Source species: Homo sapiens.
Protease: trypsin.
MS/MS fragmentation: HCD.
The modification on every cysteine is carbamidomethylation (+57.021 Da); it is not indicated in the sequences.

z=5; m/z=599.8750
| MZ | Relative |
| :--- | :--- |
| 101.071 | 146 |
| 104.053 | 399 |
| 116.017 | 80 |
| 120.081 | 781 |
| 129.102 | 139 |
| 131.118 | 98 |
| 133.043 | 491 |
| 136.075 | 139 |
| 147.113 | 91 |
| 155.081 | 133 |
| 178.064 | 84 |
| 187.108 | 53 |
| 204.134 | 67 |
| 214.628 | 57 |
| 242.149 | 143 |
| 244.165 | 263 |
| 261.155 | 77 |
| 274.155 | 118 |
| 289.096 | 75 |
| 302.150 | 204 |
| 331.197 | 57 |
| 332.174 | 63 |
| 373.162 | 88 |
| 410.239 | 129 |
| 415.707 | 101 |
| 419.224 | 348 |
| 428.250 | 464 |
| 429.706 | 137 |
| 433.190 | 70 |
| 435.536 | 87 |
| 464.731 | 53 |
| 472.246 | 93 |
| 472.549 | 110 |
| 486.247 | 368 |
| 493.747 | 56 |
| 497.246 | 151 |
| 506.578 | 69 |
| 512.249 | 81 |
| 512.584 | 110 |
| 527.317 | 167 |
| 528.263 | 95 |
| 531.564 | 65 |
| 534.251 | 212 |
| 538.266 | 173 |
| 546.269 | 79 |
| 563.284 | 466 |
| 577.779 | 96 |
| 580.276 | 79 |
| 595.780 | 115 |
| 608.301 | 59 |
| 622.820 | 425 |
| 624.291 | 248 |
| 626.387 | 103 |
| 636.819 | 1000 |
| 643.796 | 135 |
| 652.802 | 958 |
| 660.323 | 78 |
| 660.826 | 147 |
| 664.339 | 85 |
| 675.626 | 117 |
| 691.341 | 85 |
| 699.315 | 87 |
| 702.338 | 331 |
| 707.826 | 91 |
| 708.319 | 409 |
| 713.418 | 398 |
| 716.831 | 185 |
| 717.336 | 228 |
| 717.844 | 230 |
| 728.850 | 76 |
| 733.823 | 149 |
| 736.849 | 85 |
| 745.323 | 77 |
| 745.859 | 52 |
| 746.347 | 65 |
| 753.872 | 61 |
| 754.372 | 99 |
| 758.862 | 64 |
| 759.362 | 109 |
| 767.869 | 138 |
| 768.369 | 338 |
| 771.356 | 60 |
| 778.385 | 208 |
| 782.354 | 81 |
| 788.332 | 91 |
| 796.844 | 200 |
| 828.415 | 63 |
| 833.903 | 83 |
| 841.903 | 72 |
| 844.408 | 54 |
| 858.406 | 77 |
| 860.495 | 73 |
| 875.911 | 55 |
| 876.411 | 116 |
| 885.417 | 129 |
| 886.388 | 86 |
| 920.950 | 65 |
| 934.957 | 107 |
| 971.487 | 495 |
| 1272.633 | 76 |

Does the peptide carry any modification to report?
Yes: deamidation on N22.

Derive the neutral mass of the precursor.
2994.339 Da, calculated as (m/z − 1.00728) × 5.

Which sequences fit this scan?
GSCFHRIIPGFMCQGGDFTRHN[+0.9840]GTGGK, high

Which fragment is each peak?
636.82 is b11²⁺; 652.80 is y13²⁺; 120.08 is F immonium; 971.49 is b8; 133.04 is C(cam) immonium; 563.28 is b10²⁺; 708.32 is y14-NH3²⁺; 104.05 is M immonium; 486.25 is b8²⁺; 419.22 is y5; 702.34 is b12²⁺; 624.29 is y12²⁺; 717.84 is y14²⁺ iso2; 717.34 is y14²⁺ iso1; 534.25 is y6; 302.15 is int(PGF); 796.84 is y15²⁺; 716.83 is y14²⁺; 538.27 is y10²⁺; 101.07 is Q immonium; 129.10 is y1-H2O; 429.71 is b7²⁺; 643.80 is y13-H2O²⁺; 155.08 is int(PG); 675.63 is y19³⁺; 595.78 is y11²⁺; 788.33 is y15-NH3²⁺; 707.83 is y14-H2O²⁺; 147.11 is y1; 373.16 is b6²⁺; 435.54 is y13³⁺; 782.35 is b13²⁺; 745.32 is b6; 261.16 is y3; 858.41 is b7; 1272.63 is b11; 289.10 is int(CQ); 433.19 is int(PGFM); 204.13 is y2; 531.56 is y15³⁺; 464.73 is y9²⁺; 187.11 is y2-NH3

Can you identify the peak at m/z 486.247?
At m/z 486.247: b8²⁺, corresponding to the first 8 residues (GSCFHRII), charge 2+.

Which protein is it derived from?
Peptidyl-prolyl cis-trans isomerase A (PPIA, P62937), residues 50 to 76.

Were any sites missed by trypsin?
2: after R6 and R20.

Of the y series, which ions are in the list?
y1, y2, y3, y5, y6, y9, y10, y11, y12, y13, y14, y15 and y19.